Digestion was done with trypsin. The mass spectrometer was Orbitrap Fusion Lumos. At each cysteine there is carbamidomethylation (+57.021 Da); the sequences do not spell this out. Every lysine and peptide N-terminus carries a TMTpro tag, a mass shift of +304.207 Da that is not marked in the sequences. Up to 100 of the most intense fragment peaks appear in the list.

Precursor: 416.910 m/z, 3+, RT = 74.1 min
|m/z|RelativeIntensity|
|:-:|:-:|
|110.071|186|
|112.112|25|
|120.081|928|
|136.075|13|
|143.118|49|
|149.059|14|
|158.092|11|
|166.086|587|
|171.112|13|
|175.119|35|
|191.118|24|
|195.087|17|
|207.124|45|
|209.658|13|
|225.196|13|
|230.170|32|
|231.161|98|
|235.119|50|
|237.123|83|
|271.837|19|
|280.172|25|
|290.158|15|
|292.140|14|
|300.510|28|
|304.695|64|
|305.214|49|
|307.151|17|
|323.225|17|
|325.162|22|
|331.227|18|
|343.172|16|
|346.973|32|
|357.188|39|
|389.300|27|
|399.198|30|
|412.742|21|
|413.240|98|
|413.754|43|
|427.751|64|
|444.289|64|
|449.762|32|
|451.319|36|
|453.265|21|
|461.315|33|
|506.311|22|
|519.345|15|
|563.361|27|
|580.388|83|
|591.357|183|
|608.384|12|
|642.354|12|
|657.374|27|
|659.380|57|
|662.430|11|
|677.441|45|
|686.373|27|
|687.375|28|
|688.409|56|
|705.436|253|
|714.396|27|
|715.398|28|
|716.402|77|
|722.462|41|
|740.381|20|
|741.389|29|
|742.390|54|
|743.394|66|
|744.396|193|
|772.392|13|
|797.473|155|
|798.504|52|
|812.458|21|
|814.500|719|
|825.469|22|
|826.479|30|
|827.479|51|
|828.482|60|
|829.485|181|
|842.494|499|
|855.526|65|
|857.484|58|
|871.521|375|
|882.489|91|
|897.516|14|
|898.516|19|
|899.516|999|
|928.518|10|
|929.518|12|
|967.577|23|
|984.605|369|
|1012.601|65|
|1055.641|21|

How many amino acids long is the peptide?
Its length is 8 residues.

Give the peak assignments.
166.086 y1 +F
237.123 y2 +A
461.315 b1 +R
231.161 b1^2
608.384 b2 +F
304.695 b2^2
705.436 b3 +P
842.494 b4 +H
899.516 b5 +G
1012.601 b6 +I
591.357 b2-NH3
688.409 b3-NH3
825.469 b4-NH3
412.742 b4-H2O^2
413.240 b4-NH3^2
882.489 b5-NH3
580.388 a2
677.441 a3
814.500 a4
871.521 a5
984.605 a6
143.118 int(GI-CO)
171.112 int(GI)
195.087 int(HG)
207.124 int(PH-CO)
235.119 int(PH)
292.140 int(PHG)
110.071 imm H
120.081 imm F
305.214 cleaved tag

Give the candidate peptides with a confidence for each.
RFPHGIAF (prob. 0.99)

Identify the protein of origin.
Alpha-N-acetylgalactosaminidase (Naga, Q9QWR8), residues 97 to 104.

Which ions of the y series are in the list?
y1 and y2.